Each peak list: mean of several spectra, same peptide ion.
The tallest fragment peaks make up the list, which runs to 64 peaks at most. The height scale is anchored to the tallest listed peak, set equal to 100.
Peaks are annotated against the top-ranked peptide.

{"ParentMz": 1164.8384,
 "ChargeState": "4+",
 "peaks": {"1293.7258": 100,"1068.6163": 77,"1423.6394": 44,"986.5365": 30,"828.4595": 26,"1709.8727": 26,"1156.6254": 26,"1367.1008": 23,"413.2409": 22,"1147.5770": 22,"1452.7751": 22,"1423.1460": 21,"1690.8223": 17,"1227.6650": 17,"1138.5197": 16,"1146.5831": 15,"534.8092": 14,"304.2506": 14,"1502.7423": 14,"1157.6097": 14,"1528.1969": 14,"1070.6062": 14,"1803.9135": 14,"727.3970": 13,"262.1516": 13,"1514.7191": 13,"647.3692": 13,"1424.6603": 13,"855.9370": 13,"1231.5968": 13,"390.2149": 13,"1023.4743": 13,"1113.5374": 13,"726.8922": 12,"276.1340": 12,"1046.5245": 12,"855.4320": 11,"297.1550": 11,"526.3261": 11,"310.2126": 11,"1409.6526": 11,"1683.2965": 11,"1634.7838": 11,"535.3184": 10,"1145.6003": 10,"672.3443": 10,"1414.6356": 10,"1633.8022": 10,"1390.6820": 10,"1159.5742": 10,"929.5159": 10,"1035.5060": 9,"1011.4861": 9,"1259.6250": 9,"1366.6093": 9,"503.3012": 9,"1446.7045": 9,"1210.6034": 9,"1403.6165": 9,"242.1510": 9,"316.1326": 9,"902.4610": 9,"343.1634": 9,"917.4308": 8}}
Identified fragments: 390.2149 -> y3+ +WGK; 503.3012 -> y4+ +L; 828.4595 -> y7+ +PVE; 929.5159 -> y8+ +T; 986.5365 -> y9+ +G; 1156.6254 -> y11+ +GI; 1227.6650 -> y12+ +A; 1452.7751 -> y14+ +PQ; 726.8922 -> y14++; 1709.8727 -> y16+ +PC[Carbamidomethyl]; 855.4320 -> y16++; 1409.6526 -> y26++; 1210.6034 -> y12-NH3+; 1011.4861 -> y19-NH3++; 242.1510 -> internal AGI; 297.1550 -> internal PQA; 310.2126 -> internal PVL; 727.3970 -> y14++ isotope; 855.9370 -> y16++ isotope; 1157.6097 -> y11+ isotope
Sequences that fit:
1. PTGTPVLVDGVLTMTVGTVSM[Oxidation]DM[Oxidation]LAVDLTPC[Carbamidomethyl]PQAGIGTPVELWGK - 0.20
2. PTGTPVLVDGVLTM[Oxidation]TVGTVSM[Oxidation]DMLAVDLTPC[Carbamidomethyl]PQAGIGTPVELWGK - 0.20
3. PTGTPVLVDGVLTM[Oxidation]TVGTVSMDM[Oxidation]LAVDLTPC[Carbamidomethyl]PQAGIGTPVELWGK - 0.20
The fragments leave the site open.

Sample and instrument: The sample was obtained from Escherichia coli. Fragmentation was carried out by HCD.